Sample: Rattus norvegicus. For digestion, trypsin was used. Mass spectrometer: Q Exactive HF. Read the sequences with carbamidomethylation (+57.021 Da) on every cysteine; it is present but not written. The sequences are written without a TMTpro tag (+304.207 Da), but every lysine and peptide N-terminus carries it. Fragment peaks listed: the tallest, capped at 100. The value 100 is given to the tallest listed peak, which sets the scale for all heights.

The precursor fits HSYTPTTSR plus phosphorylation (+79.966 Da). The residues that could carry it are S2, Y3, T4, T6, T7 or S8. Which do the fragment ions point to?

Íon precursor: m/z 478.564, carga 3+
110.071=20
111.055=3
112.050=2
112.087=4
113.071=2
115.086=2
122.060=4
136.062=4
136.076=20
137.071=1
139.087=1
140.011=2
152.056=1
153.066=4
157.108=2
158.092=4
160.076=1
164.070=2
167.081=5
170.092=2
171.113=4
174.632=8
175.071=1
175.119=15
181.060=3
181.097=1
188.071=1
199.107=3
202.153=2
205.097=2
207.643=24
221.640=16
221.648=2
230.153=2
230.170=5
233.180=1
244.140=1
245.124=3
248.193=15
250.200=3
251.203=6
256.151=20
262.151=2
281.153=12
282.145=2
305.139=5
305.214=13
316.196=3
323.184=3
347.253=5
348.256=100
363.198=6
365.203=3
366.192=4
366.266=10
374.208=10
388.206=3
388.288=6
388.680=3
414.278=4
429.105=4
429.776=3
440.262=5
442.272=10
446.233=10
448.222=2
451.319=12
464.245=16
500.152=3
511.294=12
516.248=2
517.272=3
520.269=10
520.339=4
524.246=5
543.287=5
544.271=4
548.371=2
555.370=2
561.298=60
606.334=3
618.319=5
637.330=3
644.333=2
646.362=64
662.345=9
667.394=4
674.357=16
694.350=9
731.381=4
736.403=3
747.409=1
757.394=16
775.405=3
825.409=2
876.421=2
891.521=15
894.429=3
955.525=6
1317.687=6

Evidence: b2 2+ at 305.139 and y7 at 825.409. Fits S2. Does not fit Y3. b2 2+ at 305.139, y6 at 662.345 and y7 at 825.409: consistent with S2, not with T4. On the basis of y5 2+ at 281.153, y4 at 464.245 and y5 at 561.298, the site that fits is S2, not T6. Result: site S2, HS(+79.97)YTPTTSR.

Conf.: 0.99
Fragment annotation: H immonium (110.071), R-NH3 immonium (112.087), Y immonium (136.076), y1-H2O (157.108), y1-NH3 (158.092), y1 (175.119), b1 2+ (221.640), y2-H2O (244.140), y2-NH3 (245.124), b2-H3PO4 2+ (256.151), y2 (262.151), y5 2+ (281.153), b2 2+ (305.139), intact tag (305.214), y3 (363.198), b4-H3PO4 2+ (388.206), a1 (414.278), b1 (442.272), y4-H2O (446.233), y4 (464.245), b2-H3PO4 (511.294), y5-H2O (543.287), y5-NH3 (544.271), y5 (561.298), y6-H2O (644.333), y6 (662.345), b3-H3PO4 (674.357), b4-H3PO4 (775.405), y7 (825.409), y8-H3PO4 (894.429)